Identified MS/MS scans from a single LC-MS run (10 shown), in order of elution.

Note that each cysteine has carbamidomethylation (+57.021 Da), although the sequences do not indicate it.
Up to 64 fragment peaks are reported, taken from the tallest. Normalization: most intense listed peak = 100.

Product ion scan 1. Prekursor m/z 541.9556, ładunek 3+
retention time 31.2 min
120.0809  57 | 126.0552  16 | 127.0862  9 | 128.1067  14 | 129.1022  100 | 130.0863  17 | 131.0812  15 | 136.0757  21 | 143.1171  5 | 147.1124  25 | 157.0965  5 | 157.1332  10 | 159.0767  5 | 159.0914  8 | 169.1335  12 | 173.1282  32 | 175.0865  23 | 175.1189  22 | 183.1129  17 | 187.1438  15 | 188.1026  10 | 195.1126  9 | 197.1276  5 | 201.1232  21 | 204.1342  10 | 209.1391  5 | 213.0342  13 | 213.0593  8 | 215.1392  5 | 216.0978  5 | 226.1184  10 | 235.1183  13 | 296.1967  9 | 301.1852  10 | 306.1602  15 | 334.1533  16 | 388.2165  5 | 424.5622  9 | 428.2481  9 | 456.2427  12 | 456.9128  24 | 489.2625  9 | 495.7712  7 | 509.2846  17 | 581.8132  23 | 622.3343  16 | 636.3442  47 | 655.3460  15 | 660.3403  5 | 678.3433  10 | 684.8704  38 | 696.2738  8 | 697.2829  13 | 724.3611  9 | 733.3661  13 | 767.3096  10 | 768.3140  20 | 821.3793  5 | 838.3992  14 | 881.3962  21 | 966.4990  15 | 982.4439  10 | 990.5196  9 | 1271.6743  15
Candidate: NTVFPVKNYEKER (99%)
Modified residues: none; Neutral mass: 1622.845 Da; Residues whose order the peaks leave open: N1-T2, P5-V6, Y9-E12
Peak identities:
175.1189 → y(1) +R
724.3611 → y(5)
838.3992 → y(6) +N
966.4990 → y(7) +K
581.8132 → y(9)^2+ +PV
655.3460 → y(10)^2+ +F
216.0978 → b(2) +NT
821.3793 → y(6)-NH3
188.1026 → a(2)
120.0809 → imm. F
136.0757 → imm. Y

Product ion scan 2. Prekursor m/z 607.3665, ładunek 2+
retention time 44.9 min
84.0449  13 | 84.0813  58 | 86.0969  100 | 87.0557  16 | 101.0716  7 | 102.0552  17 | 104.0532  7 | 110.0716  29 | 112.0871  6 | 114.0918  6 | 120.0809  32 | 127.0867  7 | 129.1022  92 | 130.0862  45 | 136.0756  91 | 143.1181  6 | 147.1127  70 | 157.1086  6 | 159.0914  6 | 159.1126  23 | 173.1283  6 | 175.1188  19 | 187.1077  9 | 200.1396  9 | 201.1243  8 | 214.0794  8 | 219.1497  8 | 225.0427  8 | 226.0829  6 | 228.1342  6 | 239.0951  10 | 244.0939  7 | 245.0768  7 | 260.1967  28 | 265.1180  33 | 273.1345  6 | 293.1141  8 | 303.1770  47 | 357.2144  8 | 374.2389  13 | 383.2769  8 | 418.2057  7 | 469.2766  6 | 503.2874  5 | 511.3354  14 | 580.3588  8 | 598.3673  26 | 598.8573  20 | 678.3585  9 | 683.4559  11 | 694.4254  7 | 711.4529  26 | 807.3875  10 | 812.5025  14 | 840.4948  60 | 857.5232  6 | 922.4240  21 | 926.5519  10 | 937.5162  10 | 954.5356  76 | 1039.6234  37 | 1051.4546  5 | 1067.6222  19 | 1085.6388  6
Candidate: RILQSLENLK (99%)
Modified residues: none; Neutral mass: 1212.718 Da; Residues whose order the peaks leave open: R1-L3
Peak identities:
147.1127 → y(1) +K
260.1967 → y(2) +L
374.2389 → y(3) +N
503.2874 → y(4) +E
383.2769 → b(3) +RIL
511.3354 → b(4) +Q
598.3673 → b(5) +S
711.4529 → b(6) +L
840.4948 → b(7) +E
954.5356 → b(8) +N
1067.6222 → b(9) +L
129.1022 → y(1)-H2O
130.0862 → y(1)-NH3
357.2144 → y(3)-NH3
1039.6234 → y(9)-H2O
580.3588 → b(5)-H2O
694.4254 → b(6)-NH3
937.5162 → b(8)-NH3
683.4559 → a(6)
812.5025 → a(7)
598.8573 → precursor-NH3^2+
173.1283 → internal SL-CO
200.1396 → internal NL-CO
201.1243 → internal SL
226.0829 → internal EN-H2O
228.1342 → internal NL
244.0939 → internal EN
84.0449 → imm. E-H2O
84.0813 → imm. K-NH3
86.0969 → imm. L/I
87.0557 → imm. N
101.0716 → imm. Q
102.0552 → imm. E
112.0871 → imm. R-NH3

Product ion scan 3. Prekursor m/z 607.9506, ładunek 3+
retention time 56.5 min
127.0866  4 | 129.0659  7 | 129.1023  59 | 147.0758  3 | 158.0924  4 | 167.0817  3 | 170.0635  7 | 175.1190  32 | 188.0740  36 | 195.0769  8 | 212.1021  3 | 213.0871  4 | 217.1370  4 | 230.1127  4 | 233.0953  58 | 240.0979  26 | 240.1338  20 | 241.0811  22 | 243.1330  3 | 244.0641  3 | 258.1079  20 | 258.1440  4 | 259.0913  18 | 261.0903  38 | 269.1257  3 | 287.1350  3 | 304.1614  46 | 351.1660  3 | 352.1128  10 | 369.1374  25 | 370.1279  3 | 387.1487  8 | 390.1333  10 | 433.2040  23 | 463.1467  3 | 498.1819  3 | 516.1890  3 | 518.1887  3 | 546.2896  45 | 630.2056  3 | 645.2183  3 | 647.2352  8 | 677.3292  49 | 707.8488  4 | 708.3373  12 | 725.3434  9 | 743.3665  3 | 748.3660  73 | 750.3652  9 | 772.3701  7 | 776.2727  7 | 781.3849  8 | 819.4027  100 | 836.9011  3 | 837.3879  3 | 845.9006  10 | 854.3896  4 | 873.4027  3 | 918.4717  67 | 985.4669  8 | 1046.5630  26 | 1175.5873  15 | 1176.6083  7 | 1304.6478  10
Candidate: MEEQEEKVAAMLEER (99%)
Modified residues: none; Neutral mass: 1820.830 Da; Residues whose order the peaks leave open: none
Peak identities:
175.1190 → y(1) +R
304.1614 → y(2) +E
433.2040 → y(3) +E
546.2896 → y(4) +L
677.3292 → y(5) +M
748.3660 → y(6) +A
819.4027 → y(7) +A
918.4717 → y(8) +V
1046.5630 → y(9) +K
1304.6478 → y(11) +EE
781.3849 → y(13)^2+ +EQ
845.9006 → y(14)^2+ +E
261.0903 → b(2) +ME
390.1333 → b(3) +E
518.1887 → b(4) +Q
647.2352 → b(5) +E
776.2727 → b(6) +E
158.0924 → y(1)-NH3
287.1350 → y(2)-NH3
707.8488 → y(12)-H2O^2+
772.3701 → y(13)-H2O^2+
836.9011 → y(14)-H2O^2+
837.3879 → y(14)-NH3^2+
630.2056 → b(5)-NH3
233.0953 → a(2)
230.1127 → internal EQ-CO
240.0979 → internal EQ-H2O
240.1338 → internal EK-H2O
241.0811 → internal EE-H2O
243.1330 → internal LE
258.1079 → internal EQ
258.1440 → internal EK
259.0913 → internal EE
369.1374 → internal EEQ-H2O
387.1487 → internal EEQ

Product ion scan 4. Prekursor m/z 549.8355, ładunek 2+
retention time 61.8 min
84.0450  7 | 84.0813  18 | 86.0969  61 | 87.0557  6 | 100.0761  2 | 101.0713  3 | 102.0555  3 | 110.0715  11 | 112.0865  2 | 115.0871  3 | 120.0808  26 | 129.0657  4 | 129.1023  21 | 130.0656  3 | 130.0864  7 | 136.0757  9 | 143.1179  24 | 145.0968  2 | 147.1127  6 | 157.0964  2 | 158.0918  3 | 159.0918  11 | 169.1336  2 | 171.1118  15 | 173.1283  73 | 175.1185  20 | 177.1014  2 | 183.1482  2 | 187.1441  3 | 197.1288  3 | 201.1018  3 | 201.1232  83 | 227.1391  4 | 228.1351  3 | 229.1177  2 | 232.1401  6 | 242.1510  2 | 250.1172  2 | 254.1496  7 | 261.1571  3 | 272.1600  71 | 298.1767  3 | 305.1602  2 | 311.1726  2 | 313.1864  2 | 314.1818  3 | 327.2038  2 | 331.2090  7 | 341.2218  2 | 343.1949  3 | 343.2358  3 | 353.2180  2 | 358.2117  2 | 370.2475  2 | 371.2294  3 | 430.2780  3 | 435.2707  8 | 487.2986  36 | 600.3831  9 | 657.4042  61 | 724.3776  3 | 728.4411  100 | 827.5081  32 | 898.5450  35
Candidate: SLAVAGLGVVGR (99%)
Modified residues: none; Neutral mass: 1097.656 Da; Residues whose order the peaks leave open: S1-L2
Peak identities:
175.1185 → y(1) +R
232.1401 → y(2) +G
331.2090 → y(3) +V
430.2780 → y(4) +V
487.2986 → y(5) +G
600.3831 → y(6) +L
657.4042 → y(7) +G
728.4411 → y(8) +A
827.5081 → y(9) +V
898.5450 → y(10) +A
201.1232 → b(2) +SL
272.1600 → b(3) +A
371.2294 → b(4) +V
158.0918 → y(1)-NH3
314.1818 → y(3)-NH3
254.1496 → b(3)-H2O
353.2180 → b(4)-H2O
173.1283 → a(2)
343.2358 → a(4)
101.0713 → internal AG-CO
129.0657 → internal AG
129.1023 → internal GV-CO
143.1179 → internal AV-CO
157.0964 → internal GV
171.1118 → internal AV
228.1351 → internal VAG
242.1510 → internal AVA
313.1864 → internal GVVG
327.2038 → internal GLGV
86.0969 → imm. L/I
112.0865 → imm. R-NH3

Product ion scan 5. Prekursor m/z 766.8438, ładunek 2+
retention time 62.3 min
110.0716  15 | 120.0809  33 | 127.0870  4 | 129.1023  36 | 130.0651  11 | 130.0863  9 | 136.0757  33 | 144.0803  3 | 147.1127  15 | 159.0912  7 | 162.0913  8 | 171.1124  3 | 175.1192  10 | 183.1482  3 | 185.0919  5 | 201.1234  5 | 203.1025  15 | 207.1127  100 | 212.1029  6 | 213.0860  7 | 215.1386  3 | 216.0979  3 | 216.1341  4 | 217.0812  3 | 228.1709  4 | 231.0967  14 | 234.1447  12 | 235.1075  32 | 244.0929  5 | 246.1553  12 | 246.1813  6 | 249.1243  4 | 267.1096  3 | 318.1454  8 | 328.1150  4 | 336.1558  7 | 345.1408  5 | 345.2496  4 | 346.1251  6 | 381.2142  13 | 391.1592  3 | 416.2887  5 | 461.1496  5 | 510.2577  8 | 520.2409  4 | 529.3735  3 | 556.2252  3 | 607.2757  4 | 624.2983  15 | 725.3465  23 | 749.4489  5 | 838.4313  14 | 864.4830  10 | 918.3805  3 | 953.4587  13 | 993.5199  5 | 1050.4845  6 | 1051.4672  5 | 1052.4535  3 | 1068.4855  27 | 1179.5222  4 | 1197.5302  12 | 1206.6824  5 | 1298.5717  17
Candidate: SFTEDDLTNEFSK (99%)
Modified residues: none; Neutral mass: 1531.673 Da; Residues whose order the peaks leave open: S1-F2
Peak identities:
147.1127 → y(1) +K
234.1447 → y(2) +S
381.2142 → y(3) +F
510.2577 → y(4) +E
624.2983 → y(5) +N
725.3465 → y(6) +T
838.4313 → y(7) +L
953.4587 → y(8) +D
1068.4855 → y(9) +D
1197.5302 → y(10) +E
1298.5717 → y(11) +T
235.1075 → b(2) +SF
336.1558 → b(3) +T
129.1023 → y(1)-H2O
130.0863 → y(1)-NH3
216.1341 → y(2)-H2O
607.2757 → y(5)-NH3
1050.4845 → y(9)-H2O
1051.4672 → y(9)-NH3
1179.5222 → y(10)-H2O
318.1454 → b(3)-H2O
207.1127 → a(2)
203.1025 → internal TE-CO
213.0860 → internal TE-H2O
215.1386 → internal LT
216.0979 → internal TN
231.0967 → internal TE
244.0929 → internal NE
249.1243 → internal FT
328.1150 → internal TED-H2O
345.1408 → internal TNE
346.1251 → internal TED
391.1592 → internal NEF
461.1496 → internal TEDD
120.0809 → imm. F

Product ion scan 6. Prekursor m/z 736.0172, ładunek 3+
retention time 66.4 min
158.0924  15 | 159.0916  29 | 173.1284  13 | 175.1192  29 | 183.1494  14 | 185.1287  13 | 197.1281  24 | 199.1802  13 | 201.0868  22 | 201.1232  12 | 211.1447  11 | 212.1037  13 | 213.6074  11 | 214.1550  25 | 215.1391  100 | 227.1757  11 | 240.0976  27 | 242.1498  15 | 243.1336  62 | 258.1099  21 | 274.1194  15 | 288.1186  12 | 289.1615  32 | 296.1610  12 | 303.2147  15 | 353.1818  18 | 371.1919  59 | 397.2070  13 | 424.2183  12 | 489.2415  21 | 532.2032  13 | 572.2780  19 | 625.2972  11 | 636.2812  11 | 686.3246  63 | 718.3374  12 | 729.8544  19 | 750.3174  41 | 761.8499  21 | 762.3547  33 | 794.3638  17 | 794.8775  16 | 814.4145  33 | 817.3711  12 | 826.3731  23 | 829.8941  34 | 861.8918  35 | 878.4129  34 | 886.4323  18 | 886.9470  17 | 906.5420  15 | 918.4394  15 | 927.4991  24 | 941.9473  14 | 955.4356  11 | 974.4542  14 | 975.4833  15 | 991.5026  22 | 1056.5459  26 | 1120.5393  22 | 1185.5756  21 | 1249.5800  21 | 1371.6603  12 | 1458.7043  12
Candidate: LEQLAESWEELKNM[Oxidation]AENR (99%)
Modified residues: oxidation on M14; Neutral mass: 2205.030 Da; Residues whose order the peaks leave open: L1-E2, A15-E16
Peak identities:
175.1192 → y(1) +R
289.1615 → y(2) +N
489.2415 → y(4) +AE
636.2812 → y(5) +M[Oxidation]
750.3174 → y(6) +N
878.4129 → y(7) +K
991.5026 → y(8) +L
1120.5393 → y(9) +E
1249.5800 → y(10) +E
625.2972 → y(10)^2+
718.3374 → y(11)^2+ +W
761.8499 → y(12)^2+ +S
826.3731 → y(13)^2+ +E
861.8918 → y(14)^2+ +A
918.4394 → y(15)^2+ +L
243.1336 → b(2) +LE
371.1919 → b(3) +Q
158.0924 → y(1)-NH3
572.2780 → y(5)-CH4SO
686.3246 → y(6)-CH4SO
814.4145 → y(7)-CH4SO
927.4991 → y(8)-CH4SO
1056.5459 → y(9)-CH4SO
1371.6603 → y(11)-CH4SO
1458.7043 → y(12)-CH4SO
729.8544 → y(12)-CH4SO^2+
817.3711 → y(13)-H2O^2+
829.8941 → y(14)-CH4SO^2+
886.4323 → y(15)-CH4SO^2+
353.1818 → b(3)-H2O
215.1391 → a(2)
185.1287 → internal LA
201.0868 → internal AE
214.1550 → internal QL-CO
240.0976 → internal EQ-H2O
242.1498 → internal QL
258.1099 → internal EQ
274.1194 → internal SW
288.1186 → internal AES
532.2032 → internal ESWE
159.0916 → imm. W
762.3547 → y(12)^2+ isotope

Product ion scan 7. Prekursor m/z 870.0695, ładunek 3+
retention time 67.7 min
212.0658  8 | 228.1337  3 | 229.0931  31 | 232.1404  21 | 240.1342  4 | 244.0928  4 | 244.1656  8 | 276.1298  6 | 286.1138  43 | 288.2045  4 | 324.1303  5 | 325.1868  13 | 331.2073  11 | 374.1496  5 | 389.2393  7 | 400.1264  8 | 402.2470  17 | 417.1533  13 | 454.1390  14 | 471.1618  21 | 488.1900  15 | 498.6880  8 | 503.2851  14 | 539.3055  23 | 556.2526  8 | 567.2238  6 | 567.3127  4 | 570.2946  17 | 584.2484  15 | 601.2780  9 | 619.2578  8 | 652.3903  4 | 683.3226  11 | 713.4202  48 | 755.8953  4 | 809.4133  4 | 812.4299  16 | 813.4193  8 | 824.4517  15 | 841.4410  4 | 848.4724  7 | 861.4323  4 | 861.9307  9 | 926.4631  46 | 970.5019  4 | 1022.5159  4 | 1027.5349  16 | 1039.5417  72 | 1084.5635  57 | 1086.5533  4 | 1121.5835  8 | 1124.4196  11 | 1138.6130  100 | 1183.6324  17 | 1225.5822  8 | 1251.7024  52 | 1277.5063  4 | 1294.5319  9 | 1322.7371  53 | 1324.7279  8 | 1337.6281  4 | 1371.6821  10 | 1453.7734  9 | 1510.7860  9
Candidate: FQNGMGCNSQLGMVGGEQPLNLEK (90%)
Modified residues: only the fixed ones; Neutral mass: 2607.187 Da; Residues whose order the peaks leave open: F1-Q2, N3-Q10, E17-Q18, P19-L20, L22-K24
Peak identities:
389.2393 → y(3) +LEK
503.2851 → y(4) +N
713.4202 → y(6) +PL
970.5019 → y(8) +EQ
1027.5349 → y(9) +G
1084.5635 → y(10) +G
1183.6324 → y(11) +V
1371.6821 → y(13) +GM
276.1298 → b(2) +FQ
1124.4196 → b(10)
1294.5319 → b(12) +LG
824.4517 → y(7)-NH3
841.4410 → y(16)-H2O^2+
1277.5063 → b(12)-NH3
244.0928 → internal GGE
325.1868 → internal PLN
567.3127 → internal PLNLE
Further peaks fit a co-eluting peptide: NNGMAIVLNCIHAVGR, 2+, precursor 869.95. Ions: b(2) 229.0931, y(2) 232.1404, b(3) 286.1138, y(3) 331.2073, y(4) 402.2470, b(4) 417.1533, b(5) 488.1900, y(5) 539.3055, b(6) 601.2780, y(6) 652.3903, y(8) 926.4631, y(9) 1039.5417, y(10) 1138.6130, y(11) 1251.7024, y(12) 1322.7371, y(13) 1453.7734

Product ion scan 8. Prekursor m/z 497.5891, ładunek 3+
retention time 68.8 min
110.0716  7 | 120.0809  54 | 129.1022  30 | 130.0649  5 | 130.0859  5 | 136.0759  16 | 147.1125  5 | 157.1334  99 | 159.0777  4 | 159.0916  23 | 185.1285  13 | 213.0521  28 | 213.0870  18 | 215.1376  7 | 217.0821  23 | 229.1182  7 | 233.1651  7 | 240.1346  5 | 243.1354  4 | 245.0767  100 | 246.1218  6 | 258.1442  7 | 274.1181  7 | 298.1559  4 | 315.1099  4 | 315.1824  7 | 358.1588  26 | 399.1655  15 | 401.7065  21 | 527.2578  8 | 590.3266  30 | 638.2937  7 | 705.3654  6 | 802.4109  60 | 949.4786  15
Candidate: ALDELFPDWKEK (99%)
Modified residues: none; Neutral mass: 1489.745 Da; Residues whose order the peaks leave open: A1-L2, D3-L5, W9-E11
Peak identities:
147.1125 → y(1) +K
590.3266 → y(4) +WKE
705.3654 → y(5) +D
802.4109 → y(6) +P
401.7065 → y(6)^2+
949.4786 → y(7) +F
185.1285 → b(2) +AL
129.1022 → y(1)-H2O
130.0859 → y(1)-NH3
258.1442 → y(2)-H2O
157.1334 → a(2)
213.0870 → internal PD
215.1376 → internal EL-CO
217.0821 → internal DE-CO
229.1182 → internal LD
243.1354 → internal EL
245.0767 → internal DE
315.1824 → internal WK
358.1588 → internal LDE
399.1655 → internal PDW
527.2578 → internal PDWK
120.0809 → imm. F
159.0916 → imm. W

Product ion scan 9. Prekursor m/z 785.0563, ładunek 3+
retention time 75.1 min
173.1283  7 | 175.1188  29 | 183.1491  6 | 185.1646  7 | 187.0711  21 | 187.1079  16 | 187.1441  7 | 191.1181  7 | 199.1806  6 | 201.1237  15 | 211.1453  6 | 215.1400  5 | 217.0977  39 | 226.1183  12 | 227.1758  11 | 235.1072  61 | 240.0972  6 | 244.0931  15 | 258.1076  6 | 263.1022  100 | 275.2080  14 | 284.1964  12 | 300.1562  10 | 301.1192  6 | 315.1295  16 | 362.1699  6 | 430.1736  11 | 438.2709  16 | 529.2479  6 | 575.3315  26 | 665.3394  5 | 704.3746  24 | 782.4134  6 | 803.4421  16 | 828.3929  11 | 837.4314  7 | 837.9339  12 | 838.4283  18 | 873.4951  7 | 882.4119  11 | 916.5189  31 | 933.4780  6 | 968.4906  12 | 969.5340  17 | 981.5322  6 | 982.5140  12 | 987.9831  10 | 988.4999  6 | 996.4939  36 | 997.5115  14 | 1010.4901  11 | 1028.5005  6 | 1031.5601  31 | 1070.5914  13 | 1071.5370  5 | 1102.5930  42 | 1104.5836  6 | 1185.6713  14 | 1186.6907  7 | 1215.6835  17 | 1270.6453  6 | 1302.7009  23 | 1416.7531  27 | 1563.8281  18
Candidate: FDVGGGEQFNSLADLVEHYKK (99%)
Modified residues: none; Neutral mass: 2352.147 Da; Residues whose order the peaks leave open: F1-D2, G4-Q8
Peak identities:
275.2080 → y(2) +KK
438.2709 → y(3) +Y
575.3315 → y(4) +H
704.3746 → y(5) +E
803.4421 → y(6) +V
916.5189 → y(7) +L
1031.5601 → y(8) +D
1102.5930 → y(9) +A
1215.6835 → y(10) +L
1302.7009 → y(11) +S
1416.7531 → y(12) +N
1563.8281 → y(13) +F
782.4134 → y(13)^2+
996.4939 → y(18)^2+
263.1022 → b(2) +FD
362.1699 → b(3) +V
837.4314 → y(14)-H2O^2+
837.9339 → y(14)-NH3^2+
987.9831 → y(18)-NH3^2+
235.1072 → a(2)
173.1283 → internal SL-CO
187.0711 → internal GE
201.1237 → internal SL
240.0972 → internal EQ-H2O
244.0931 → internal GGE
258.1076 → internal EQ
300.1562 → internal LAD
315.1295 → internal GEQ
430.1736 → internal EHY
838.4283 → y(14)-NH3^2+ isotope

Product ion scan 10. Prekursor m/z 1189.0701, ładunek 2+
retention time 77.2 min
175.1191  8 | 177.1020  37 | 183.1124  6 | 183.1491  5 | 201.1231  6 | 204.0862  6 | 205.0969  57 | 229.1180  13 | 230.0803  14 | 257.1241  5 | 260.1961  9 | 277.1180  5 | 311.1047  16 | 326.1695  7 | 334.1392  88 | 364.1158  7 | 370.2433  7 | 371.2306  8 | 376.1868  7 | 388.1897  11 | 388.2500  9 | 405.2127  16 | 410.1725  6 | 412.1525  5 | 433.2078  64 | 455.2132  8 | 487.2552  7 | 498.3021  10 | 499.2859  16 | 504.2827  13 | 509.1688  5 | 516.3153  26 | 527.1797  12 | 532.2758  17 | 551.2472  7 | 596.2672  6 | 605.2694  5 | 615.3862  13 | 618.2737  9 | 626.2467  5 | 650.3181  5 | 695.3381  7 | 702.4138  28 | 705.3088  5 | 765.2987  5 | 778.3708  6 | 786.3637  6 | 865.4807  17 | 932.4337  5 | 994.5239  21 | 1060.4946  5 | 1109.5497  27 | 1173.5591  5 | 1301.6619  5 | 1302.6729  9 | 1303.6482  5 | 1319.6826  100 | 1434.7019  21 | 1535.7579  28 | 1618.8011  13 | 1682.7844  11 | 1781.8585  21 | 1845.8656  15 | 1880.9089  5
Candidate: GFEVVYM[Oxidation]TDPIDEYSVQQLK (99%)
Modified residues: oxidation on M7; Neutral mass: 2376.126 Da; Residues whose order the peaks leave open: G1-F2, P10-I11, L19-K20
Peak identities:
260.1961 → y(2) +LK
388.2500 → y(3) +Q
516.3153 → y(4) +Q
615.3862 → y(5) +V
702.4138 → y(6) +S
865.4807 → y(7) +Y
994.5239 → y(8) +E
1109.5497 → y(9) +D
1319.6826 → y(11) +PI
1434.7019 → y(12) +D
1535.7579 → y(13) +T
1682.7844 → y(14) +M[Oxidation]
1845.8656 → y(15) +Y
205.0969 → b(2) +GF
334.1392 → b(3) +E
433.2078 → b(4) +V
532.2758 → b(5) +V
695.3381 → b(6) +Y
370.2433 → y(3)-H2O
371.2306 → y(3)-NH3
498.3021 → y(4)-H2O
499.2859 → y(4)-NH3
1301.6619 → y(11)-H2O
1302.6729 → y(11)-NH3
1618.8011 → y(14)-CH4SO
1781.8585 → y(15)-CH4SO
778.3708 → b(7)-CH4SO
177.1020 → a(2)
405.2127 → a(4)
504.2827 → a(5)
201.1231 → internal EV-CO
229.1180 → internal EV
257.1241 → internal QQ
277.1180 → internal FE
311.1047 → internal YM[Oxidation]
326.1695 → internal DPI
364.1158 → internal M[Oxidation]TD
376.1868 → internal FEV
410.1725 → internal VYM[Oxidation]
412.1525 → internal YM[Oxidation]T
455.2132 → internal PIDE
527.1797 → internal YM[Oxidation]TD
618.2737 → internal PIDEY
705.3088 → internal PIDEYS

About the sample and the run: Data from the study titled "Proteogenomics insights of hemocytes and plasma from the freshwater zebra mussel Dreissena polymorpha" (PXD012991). The sample is from Dreissena polymorpha. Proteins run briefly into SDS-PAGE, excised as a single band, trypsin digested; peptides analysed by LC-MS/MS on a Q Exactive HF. Proteins were cut into peptides with trypsin.